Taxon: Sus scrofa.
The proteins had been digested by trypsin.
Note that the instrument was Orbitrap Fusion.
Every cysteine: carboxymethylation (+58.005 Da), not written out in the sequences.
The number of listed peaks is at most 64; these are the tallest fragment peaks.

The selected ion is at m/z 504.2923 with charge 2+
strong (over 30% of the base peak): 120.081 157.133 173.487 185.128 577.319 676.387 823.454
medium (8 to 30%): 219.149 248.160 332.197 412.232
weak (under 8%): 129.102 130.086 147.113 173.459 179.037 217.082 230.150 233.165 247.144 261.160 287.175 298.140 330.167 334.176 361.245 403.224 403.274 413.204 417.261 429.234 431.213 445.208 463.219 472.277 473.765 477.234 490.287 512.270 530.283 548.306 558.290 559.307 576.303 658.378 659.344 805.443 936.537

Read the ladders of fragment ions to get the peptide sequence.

Neutral precursor mass: 1006.570 Da, from m/z 504.2923 at charge 2+.

Reading from the C-terminal end, the y series starts at water plus a proton (19.018):
y1 147.113: +128.095 = K
y2 248.160: +101.047 = T
y3 361.245: +113.085 = L/I
y4 490.287: +129.042 = E
y5 577.319: +87.032 = S
y6 676.387: +99.068 = V
y7 823.454: +147.067 = F
y8 936.537: +113.083 = L/I
The gap from the last y ion to the whole peptide (MH+) is 71.04, which corresponds to A

b series, N-terminal end first, starting from the mass of a proton (1.007):
b2 185.128: +184.121 = a gap, perhaps A + L/I
b3 332.197: +147.069 = F

This spectrum was matched to ALFVSELTK, which has a computed mass of 1006.570 Da. Telling L from I takes more than these masses.

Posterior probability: 0.99
Annotation:
immonium F: 120.081
y1-H2O: 129.102
y1-NH3: 130.086
y1: 147.113
a2: 157.133
b2: 185.128
internal SE: 217.082
internal FV-CO: 219.149
y2-H2O: 230.150
internal LF-CO: 233.165
internal FV: 247.144
y2: 248.160
internal LF: 261.160
internal SEL: 330.167
b3: 332.197
internal FVS: 334.176
y3: 361.245
y7-H2O 2+: 403.224
y7 2+: 412.232
internal VSEL: 429.234
internal SELT: 431.213
internal FVSE: 463.219
y4-H2O: 472.277
y4: 490.287
y5-H2O: 559.307
y5: 577.319
y6-H2O: 658.378
y6: 676.387
y7-H2O: 805.443
y7: 823.454
y8: 936.537